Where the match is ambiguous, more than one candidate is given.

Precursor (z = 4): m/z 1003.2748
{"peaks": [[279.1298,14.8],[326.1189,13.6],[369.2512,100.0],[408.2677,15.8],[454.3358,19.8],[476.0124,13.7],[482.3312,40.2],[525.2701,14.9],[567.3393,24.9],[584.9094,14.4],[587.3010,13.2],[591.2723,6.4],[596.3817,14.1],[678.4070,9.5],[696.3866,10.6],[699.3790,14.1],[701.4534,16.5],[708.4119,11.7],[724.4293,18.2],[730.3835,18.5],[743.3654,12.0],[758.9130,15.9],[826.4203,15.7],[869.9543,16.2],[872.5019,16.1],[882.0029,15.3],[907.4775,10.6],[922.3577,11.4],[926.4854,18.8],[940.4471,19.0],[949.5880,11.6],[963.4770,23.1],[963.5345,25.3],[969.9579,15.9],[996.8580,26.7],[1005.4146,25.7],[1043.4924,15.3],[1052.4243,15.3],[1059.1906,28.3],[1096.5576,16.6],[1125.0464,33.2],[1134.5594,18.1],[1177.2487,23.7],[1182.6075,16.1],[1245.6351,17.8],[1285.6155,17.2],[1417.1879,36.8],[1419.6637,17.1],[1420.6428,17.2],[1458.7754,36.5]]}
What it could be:
  ALLALNGALLNIEDIDLYMLMDLAHQELSLANHFSK (tentative, 60%)
What each peak is:
| m/z | ion |
|---|---|
| 1417.1879 | y24(2+) |
| 369.2512 | b4 |
| 482.3312 | b5 |
| 596.3817 | b6 |
| 724.4293 | b8 |

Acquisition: The sample comes from Arabidopsis thaliana. Recorded for this sample: extract: IgG bead affinity purification, in-gel tryptic digest. The protease used was trypsin. Acquisition instrument: maXis.